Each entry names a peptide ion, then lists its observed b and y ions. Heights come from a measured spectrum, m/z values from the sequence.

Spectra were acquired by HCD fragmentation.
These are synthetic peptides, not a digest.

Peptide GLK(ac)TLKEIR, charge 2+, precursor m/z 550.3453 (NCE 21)
288.203 999 = y2
812.488 829 = b7
465.293 619 = y7(2+)
759.472 420 = y6
341.218 260 = b3
658.425 160 = y5
417.246 150 = y3
545.341 150 = y4
175.119 130 = y1
929.578 120 = y7
925.572 110 = b8
521.835 80 = y8(2+)
442.266 70 = b4
555.350 60 = b5
171.113 30 = b2

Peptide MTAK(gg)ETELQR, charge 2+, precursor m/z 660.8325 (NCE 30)
775.394 999 = y6
646.352 500 = y5
1088.569 450 = y8
544.788 430 = y8(2+)
1017.532 370 = y7
509.270 330 = y7(2+)
545.304 250 = y4
595.312 230 = y9(2+)
175.119 180 = y1
416.262 180 = y3
303.178 140 = y2
233.095 130 = b2
1189.617 100 = y9
546.270 80 = b4
304.133 30 = b3
675.313 30 = b5
905.403 30 = b7
1146.546 20 = b9

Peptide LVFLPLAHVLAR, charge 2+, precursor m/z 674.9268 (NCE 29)
876.541 999 = y8
360.228 639 = b3
438.774 529 = y8(2+)
213.160 300 = b2
568.851 200 = y10(2+)
495.316 160 = y9(2+)
1136.694 140 = y10
473.312 80 = b4
989.625 80 = y9
595.367 70 = y5
666.405 70 = y6
495.810 40 = b9(2+)
618.385 40 = y11(2+)
779.489 40 = y7
990.614 30 = b9
175.119 20 = y1
359.240 20 = y3
458.309 20 = y4
246.156 10 = y2

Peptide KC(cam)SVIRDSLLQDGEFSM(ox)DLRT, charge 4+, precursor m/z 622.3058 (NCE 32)
738.345 999 = y6
586.826 939 = b10(2+)
530.284 919 = b9(2+)
801.401 899 = b14(2+)
389.251 709 = y3
504.278 619 = y4
651.313 529 = y5
736.880 500 = b13(2+)
708.369 450 = b12(2+)
650.856 440 = b11(2+)
885.413 390 = y7
443.210 340 = y7(2+)
276.167 290 = y2
120.066 270 = y1
369.676 250 = y6(2+)
588.317 120 = b5
473.742 90 = b8(2+)
1059.562 90 = b9
1172.646 90 = b10
326.160 80 = y5(2+)
874.935 70 = b15(2+)
289.133 60 = b2
1014.456 50 = y8
859.445 40 = b7
946.477 40 = b8
1186.505 40 = y10
430.226 30 = b7(2+)
472.582 30 = b12(3+)
612.637 30 = b16(3+)
376.165 20 = b3
391.553 20 = b10(3+)

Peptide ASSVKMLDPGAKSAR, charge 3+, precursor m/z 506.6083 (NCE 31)
343.701 999 = y7(2+)
832.423 100 = b8
589.342 60 = y6
587.324 40 = y11(2+)
295.174 30 = y6(2+)
333.188 30 = y3
686.394 30 = y7
461.283 20 = y4
523.277 20 = y10(2+)
532.320 20 = y5
604.312 20 = b6
345.177 10 = b4

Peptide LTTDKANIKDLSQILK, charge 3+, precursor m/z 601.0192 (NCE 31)
793.959 999 = y14(2+)
844.483 829 = y15(2+)
187.144 230 = y3(2+)
215.139 210 = b2
743.435 190 = y13(2+)
816.483 170 = y7
685.922 130 = y12(2+)
147.113 110 = y1
944.578 80 = y8
260.197 70 = y2
472.792 60 = y8(2+)
714.888 60 = b13(2+)
588.372 50 = y5
771.430 50 = b14(2+)
373.281 30 = y3
857.473 30 = b8
1057.662 30 = y9

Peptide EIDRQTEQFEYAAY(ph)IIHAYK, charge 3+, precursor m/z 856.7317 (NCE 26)
1058.507 999 = y8
638.794 719 = b10(2+)
1129.544 709 = y9
565.276 629 = y9(2+)
1276.580 579 = b10
987.470 519 = y7
1292.608 460 = y10
1000.469 410 = b8
646.807 400 = y10(2+)
872.411 350 = b7
574.273 300 = b9(2+)
791.363 280 = b13(2+)
1211.541 270 = b19(2+)
500.738 260 = b8(2+)
529.757 240 = y8(2+)
518.272 220 = y4
631.356 220 = y5
1439.644 220 = b11
147.113 190 = y1
744.440 190 = y6
848.892 190 = y13(2+)
381.213 180 = y3
310.176 160 = y2
912.877 150 = b14(2+)
755.844 140 = b12(2+)
494.239 110 = y7(2+)

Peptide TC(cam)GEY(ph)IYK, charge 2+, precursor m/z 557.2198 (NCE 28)
852.354 999 = y6
506.696 340 = y7(2+)
262.086 230 = b2
310.176 120 = y2
147.113 100 = y1
666.290 100 = y4
795.332 80 = y5
1012.385 60 = y7
423.260 30 = y3
319.107 20 = b3
448.150 20 = b4
691.179 20 = b5
804.263 10 = b6